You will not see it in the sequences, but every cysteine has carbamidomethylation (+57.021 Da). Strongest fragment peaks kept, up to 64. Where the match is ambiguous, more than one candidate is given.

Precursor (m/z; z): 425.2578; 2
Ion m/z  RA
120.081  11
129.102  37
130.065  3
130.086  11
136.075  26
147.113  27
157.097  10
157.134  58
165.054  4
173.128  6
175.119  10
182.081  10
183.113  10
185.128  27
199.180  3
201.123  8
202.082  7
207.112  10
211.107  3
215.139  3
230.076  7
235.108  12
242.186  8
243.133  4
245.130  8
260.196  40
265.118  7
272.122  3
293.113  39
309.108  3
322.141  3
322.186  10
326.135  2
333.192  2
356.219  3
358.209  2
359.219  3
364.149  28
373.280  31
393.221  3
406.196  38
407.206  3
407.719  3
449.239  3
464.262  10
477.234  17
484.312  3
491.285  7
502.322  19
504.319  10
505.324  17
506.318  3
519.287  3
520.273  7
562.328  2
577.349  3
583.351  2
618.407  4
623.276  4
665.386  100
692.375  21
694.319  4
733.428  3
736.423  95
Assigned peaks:
mz,ion
147.11,y1 +K
260.20,y2 +L
373.28,y3 +I
502.32,y4 +E
665.39,y5 +Y
333.19,y5^2
736.42,y6 +A
185.13,b2 +LA
477.23,b4 +YE
129.10,y1-H2O
130.09,y1-NH3
242.19,y2-H2O
484.31,y4-H2O
157.13,a2
449.24,a4
207.11,int AY-CO
215.14,int EI-CO
235.11,int AY
243.13,int EI
265.12,int YE-CO
293.11,int YE
356.22,int EIL
364.15,int AYE
406.20,int YEI
136.08,immonium Y
Candidates, best first: {"LAYEILK": "99%"}
Formula: C41H68N8O11
Theoretical neutral mass: 848.5008 Da
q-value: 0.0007
Residues whose order the peaks leave open: none

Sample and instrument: Proteins were subjected to digestion with trypsin. The instrument in this experiment was Q Exactive; ions were fragmented by HCD.